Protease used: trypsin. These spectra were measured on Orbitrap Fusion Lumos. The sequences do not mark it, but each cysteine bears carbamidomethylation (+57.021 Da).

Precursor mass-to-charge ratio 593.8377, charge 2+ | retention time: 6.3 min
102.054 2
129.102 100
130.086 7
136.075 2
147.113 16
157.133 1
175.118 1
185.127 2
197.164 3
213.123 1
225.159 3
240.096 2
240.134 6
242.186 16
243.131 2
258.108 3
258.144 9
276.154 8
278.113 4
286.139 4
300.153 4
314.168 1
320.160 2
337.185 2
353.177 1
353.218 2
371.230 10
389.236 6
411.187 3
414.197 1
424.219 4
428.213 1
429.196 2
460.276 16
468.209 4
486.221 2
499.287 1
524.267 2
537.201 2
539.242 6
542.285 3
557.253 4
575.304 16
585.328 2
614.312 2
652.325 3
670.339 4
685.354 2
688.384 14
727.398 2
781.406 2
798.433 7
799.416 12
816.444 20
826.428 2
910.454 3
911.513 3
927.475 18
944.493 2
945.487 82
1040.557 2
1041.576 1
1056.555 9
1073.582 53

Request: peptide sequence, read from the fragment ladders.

In neutral form, the 2+ precursor at m/z 593.8377 has a mass of 1185.661 Da.

y series, read from the C-terminus, starting from water plus a proton (19.018):
y1 147.113: +128.095 = K
y2 276.154: +129.041 = E
y3 389.236: +113.082 = L/I
y4 460.276: +71.040 = A
y5 575.304: +115.028 = D
y6 688.384: +113.080 = L/I
y7 816.444: +128.060 = Q
y8 945.487: +129.043 = E
y9 1073.582: +128.095 = K
MH+ minus the last y ion: 113.09 = L/I

Starting from a proton (1.007), the b series reads from the N-terminus:
b2 242.186: +241.179 = a gap that may be K + L/I (this step gives no order)
b3 371.230: +129.044 = E
b4 499.287: +128.057 = Q
b6 727.398: +228.111 = a gap that may be D + L/I, or E + V, or M + P (this step gives no order)
b7 798.433: +71.035 = A
b8 911.513: +113.080 = L/I
b9 1040.557: +129.044 = E
From the last b ion to the whole peptide (MH+, less water): 128.10 = K

The match is LKEQLDALEK (calculated mass 1185.661 Da). The steps do not tell L from I, so the letters chosen there are not shown by the ladders.

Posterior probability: 0.99
Annotated peaks:
147.11  y1
276.15  y2
389.24  y3
460.28  y4
575.30  y5
688.38  y6
816.44  y7
945.49  y8
1073.58  y9
242.19  b2
371.23  b3
499.29  b4
727.40  b6
798.43  b7
911.51  b8
1040.56  b9
129.10  y1-H2O
130.09  y1-NH3
258.14  y2-H2O
799.42  y7-NH3
927.48  y8-H2O
1056.56  y9-NH3
225.16  b2-NH3
353.22  b3-H2O
781.41  b7-NH3
585.33  p-NH3^2
157.13  int AL-CO
185.13  int AL
240.10  int EQ-H2O
243.13  int LE
258.11  int EQ
300.15  int LDA
314.17  int ALE
428.21  int QLDA
429.20  int DALE
486.22  int EQLD
102.05  imm E